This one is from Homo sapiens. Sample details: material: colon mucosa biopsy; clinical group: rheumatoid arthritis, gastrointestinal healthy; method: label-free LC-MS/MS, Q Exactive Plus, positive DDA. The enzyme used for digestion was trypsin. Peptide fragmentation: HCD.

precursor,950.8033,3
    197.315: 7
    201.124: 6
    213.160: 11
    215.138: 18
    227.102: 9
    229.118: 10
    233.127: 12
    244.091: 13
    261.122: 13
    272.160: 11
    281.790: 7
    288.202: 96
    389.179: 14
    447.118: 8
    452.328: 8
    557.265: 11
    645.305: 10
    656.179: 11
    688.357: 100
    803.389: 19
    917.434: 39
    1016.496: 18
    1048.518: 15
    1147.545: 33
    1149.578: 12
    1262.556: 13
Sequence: TLGLYGKDQQEAALVDMVNDGVEDLR selected as M+1, 90%
Theoretical neutral mass: 2848.3913 Da; Bonds covered: 9 of 25; From protein: Glutathione S-transferase P (GSTP1, P09211); Residues: 76-101; Taxon: Homo sapiens; Observed mass: 2849.388 Da (M+1 peak); Residues the ladder does not order: T1-L2, L4-V15, G21-D24, L25-R26
Assignments:
- y2, 288.202
- y6, 688.357
- y7, 803.389
- y8, 917.434
- y9, 1016.496
- y10, 1147.545
- y11, 1262.556
- b2, 215.138
- b3, 272.160
- internal VE-CO, 201.124
- internal LV, 213.160
- internal VE, 229.118
- internal DQ, 244.091